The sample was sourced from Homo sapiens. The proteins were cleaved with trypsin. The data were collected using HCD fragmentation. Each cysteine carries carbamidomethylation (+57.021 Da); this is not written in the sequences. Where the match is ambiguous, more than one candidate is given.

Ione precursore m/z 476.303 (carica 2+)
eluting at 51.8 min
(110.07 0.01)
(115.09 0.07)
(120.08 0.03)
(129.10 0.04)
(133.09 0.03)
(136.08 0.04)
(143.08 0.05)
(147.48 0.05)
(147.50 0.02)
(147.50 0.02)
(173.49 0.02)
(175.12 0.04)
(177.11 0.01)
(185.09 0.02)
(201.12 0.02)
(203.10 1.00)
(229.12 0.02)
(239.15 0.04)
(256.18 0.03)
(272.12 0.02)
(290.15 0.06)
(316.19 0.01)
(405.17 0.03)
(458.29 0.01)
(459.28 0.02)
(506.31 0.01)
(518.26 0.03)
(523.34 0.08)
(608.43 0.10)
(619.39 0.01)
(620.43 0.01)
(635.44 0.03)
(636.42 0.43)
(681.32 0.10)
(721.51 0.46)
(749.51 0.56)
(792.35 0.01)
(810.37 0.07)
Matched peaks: y2 +PS = 203.10, y3 +I = 316.19, b2 +VR = 256.18, b5 +PVA = 523.34, b6 +L = 636.42, b7 +I = 749.51, y2-H2O = 185.09, b2-NH3 = 239.15, b5-NH3 = 506.31, a6 = 608.43, a7 = 721.51
Best candidate: VRPVALIPS (98%)
Mods: none | Calculated monoisotopic mass: 950.5913 Da | Bonds covered: 4 of 8 | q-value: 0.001 | Precursor neutral mass: 950.591 Da | Termini: one end was not made by the enzyme